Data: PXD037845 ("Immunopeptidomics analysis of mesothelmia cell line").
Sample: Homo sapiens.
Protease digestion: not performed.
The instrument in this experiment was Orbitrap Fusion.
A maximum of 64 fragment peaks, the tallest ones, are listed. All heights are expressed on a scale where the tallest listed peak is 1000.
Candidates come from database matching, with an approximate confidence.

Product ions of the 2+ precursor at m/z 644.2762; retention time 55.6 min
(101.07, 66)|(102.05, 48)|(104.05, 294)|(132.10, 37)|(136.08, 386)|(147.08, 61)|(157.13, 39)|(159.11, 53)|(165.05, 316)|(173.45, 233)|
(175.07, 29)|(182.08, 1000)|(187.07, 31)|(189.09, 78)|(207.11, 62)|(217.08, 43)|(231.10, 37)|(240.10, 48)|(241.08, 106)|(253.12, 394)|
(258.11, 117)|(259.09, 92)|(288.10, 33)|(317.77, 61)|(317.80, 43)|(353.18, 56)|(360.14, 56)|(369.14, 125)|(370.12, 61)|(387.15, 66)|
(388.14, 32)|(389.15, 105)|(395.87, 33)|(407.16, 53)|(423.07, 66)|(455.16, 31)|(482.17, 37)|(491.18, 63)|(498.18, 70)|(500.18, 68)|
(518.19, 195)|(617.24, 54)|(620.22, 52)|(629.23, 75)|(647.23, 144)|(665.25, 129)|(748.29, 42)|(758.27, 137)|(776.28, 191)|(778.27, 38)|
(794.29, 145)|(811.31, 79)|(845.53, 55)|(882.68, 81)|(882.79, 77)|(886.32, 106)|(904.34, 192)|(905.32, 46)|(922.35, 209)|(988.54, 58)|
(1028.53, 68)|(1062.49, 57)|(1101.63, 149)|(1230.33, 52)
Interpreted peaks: 182.08 y1+ +Y, 253.12 y2+ +A, 175.07 b2+ +SS, 407.16 b4+ +MT, 665.25 b6+ +EE, 794.29 b7+ +E, 922.35 b8+ +Q, 288.10 b3-H2O+, 389.15 b4-H2O+, 518.19 b5-H2O+, 647.23 b6-H2O+, 776.28 b7-H2O+, 904.34 b8-H2O+, 905.32 b8-NH3+, 147.08 a2+, 231.10 internal-TE, 240.10 internal-EQ-H2O, 241.08 internal-EE-H2O, 258.11 internal-EQ, 259.09 internal-EE, 360.14 internal-TEE, 369.14 internal-EEQ-H2O, 370.12 internal-EEE-H2O, 387.15 internal-EEQ, 388.14 internal-EEE, 491.18 internal-MTEE, 101.07 Imm-Q, 102.05 Imm-E, 104.05 Imm-M, 136.08 Imm-Y
Best candidate: SSMTEEEQIAY (high, 99%)
Modified residues: none
Chemical formula: C53H82N12O23S
Error: +3.3 ppm
Explained intensity: 64%
Protein: 26S proteasome non-ATPase regulatory subunit 4 (PSMD4, P55036)
Neutral mass: 1286.538 Da
Order not shown by the fragments: M3-T4